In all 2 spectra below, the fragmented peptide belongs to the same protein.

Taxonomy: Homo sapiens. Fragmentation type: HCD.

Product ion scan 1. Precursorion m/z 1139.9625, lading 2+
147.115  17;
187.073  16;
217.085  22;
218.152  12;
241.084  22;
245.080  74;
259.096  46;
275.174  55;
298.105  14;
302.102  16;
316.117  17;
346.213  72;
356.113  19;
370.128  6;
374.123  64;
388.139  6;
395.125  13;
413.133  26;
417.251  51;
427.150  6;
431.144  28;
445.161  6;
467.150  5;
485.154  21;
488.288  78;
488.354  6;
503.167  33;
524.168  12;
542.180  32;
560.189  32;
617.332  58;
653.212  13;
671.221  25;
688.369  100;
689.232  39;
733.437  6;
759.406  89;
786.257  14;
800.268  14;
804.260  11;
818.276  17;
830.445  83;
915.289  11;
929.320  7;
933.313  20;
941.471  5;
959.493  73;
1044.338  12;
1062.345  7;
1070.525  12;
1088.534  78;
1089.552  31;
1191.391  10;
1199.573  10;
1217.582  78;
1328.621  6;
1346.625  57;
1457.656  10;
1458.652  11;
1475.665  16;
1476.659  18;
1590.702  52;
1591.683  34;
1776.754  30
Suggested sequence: DEEEGEDEEEEEAAAEAAAGAK (high)
What each peak is: {"147.115": "y1", "187.073": "int. EG", "217.085": "a2", "218.152": "y2", "241.084": "int. EE-H2O", "245.080": "b2", "259.096": "int. EE", "275.174": "y3", "298.105": "int. EEG-H2O", "302.102": "int. GED", "316.117": "int. EEG", "346.213": "y4", "356.113": "b3-H2O", "370.128": "int. EEE-H2O", "374.123": "b3", "388.139": "int. EEE", "417.251": "y5", "431.144": "int. EGED", "445.161": "int. EEEG", "485.154": "b4-H2O", "488.288": "y6", "503.167": "b4", "542.180": "b5-H2O", "560.189": "b5", "617.332": "y7", "671.221": "b6-H2O", "688.369": "y8", "689.232": "b6", "759.406": "y9", "786.257": "b7-H2O", "804.260": "b7", "830.445": "y10", "915.289": "b8-H2O", "933.313": "b8", "941.471": "y11-H2O", "959.493": "y11", "1044.338": "b9-H2O", "1062.345": "b9", "1070.525": "y12-H2O", "1088.534": "y12", "1191.391": "b10", "1199.573": "y13-H2O", "1217.582": "y13", "1328.621": "y14-H2O", "1346.625": "y14", "1457.656": "y15-H2O", "1458.652": "y15-H2O M+1", "1475.665": "y15", "1476.659": "y15 M+1", "1590.702": "y16", "1776.754": "y18"}

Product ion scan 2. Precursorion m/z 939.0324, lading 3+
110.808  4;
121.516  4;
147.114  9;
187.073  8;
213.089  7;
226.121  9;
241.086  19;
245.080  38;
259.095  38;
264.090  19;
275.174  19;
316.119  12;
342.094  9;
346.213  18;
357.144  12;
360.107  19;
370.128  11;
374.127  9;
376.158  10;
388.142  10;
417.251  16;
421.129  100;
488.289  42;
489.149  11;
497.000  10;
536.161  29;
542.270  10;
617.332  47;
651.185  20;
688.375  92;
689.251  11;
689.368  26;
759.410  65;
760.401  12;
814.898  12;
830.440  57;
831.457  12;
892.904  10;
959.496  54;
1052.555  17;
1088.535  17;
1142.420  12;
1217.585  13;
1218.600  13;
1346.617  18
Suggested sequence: EYEDDEEEGEDEEEEEAAAEAAAGAK (high)
What each peak is: {"147.114": "y1", "187.073": "int. EG", "241.086": "int. EE-H2O", "245.080": "int. ED", "259.095": "int. EE", "275.174": "y3", "316.119": "int. EEG", "346.213": "y4", "360.107": "int. EDD", "370.128": "int. EEE-H2O", "374.127": "int. DEE", "388.142": "int. EEE", "417.251": "y5", "488.289": "y6", "489.149": "int. EDDE", "617.332": "y7", "688.375": "y8", "759.410": "y9", "830.440": "y10", "959.496": "y11", "1088.535": "y12", "1217.585": "y13", "1346.617": "y14"}

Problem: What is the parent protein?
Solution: Nucleosome assembly protein 1-like 5 (NAP1L5, Q96NT1).

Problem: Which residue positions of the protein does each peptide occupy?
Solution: EYEDDEEEGEDEEEEEAAAEAAAGAK (143-168), DEEEGEDEEEEEAAAEAAAGAK (147-168).

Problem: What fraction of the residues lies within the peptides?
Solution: 14% (26 of 182 residues).